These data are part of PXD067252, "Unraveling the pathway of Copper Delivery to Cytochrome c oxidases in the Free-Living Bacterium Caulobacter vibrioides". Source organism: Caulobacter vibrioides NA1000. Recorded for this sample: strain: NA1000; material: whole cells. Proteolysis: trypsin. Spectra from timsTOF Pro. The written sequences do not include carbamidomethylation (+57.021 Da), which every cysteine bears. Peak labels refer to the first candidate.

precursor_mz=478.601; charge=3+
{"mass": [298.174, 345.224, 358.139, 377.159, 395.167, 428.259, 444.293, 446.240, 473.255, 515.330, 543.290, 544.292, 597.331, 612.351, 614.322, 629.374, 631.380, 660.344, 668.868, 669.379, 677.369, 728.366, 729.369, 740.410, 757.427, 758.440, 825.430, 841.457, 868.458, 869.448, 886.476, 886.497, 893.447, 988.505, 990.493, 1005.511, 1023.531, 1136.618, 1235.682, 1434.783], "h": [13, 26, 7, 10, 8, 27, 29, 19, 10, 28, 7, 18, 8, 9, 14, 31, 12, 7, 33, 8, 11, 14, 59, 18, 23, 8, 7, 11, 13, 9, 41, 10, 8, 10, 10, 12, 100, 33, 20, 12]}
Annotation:
y3	345.224
y4	444.293
y5	515.330
y6	629.374
y7	757.427
y8	886.476
y9	1023.531
y10	1136.618
y11	1235.682
y12 2+	668.868
b3	298.174
b6	677.369
b9	990.493
y6-NH3	612.351
y7-NH3	740.410
y8-H2O	868.458
y8-NH3	869.448
y9-H2O	1005.511
internal HEQ-H2O	377.159
internal HEQ	395.167
Putative peptide: PTVIHEQNAVLGR (99%)
Modifications: none; Monoisotopic mass: 1432.7787 Da; Explained intensity: 63%; Backbone bonds with an ion: 10 of 12; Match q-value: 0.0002; From protein: UDP-N-acetylglucosamine--N-acetylmuramyl-(pentapeptide) pyrophosphoryl-undecaprenol N-acetylglucosamine transferase (murG, B8H091); Position in protein: 116-128; Species: Caulobacter vibrioides; Observed mass: 1432.781 Da; Residues the ladder does not order: L11-R13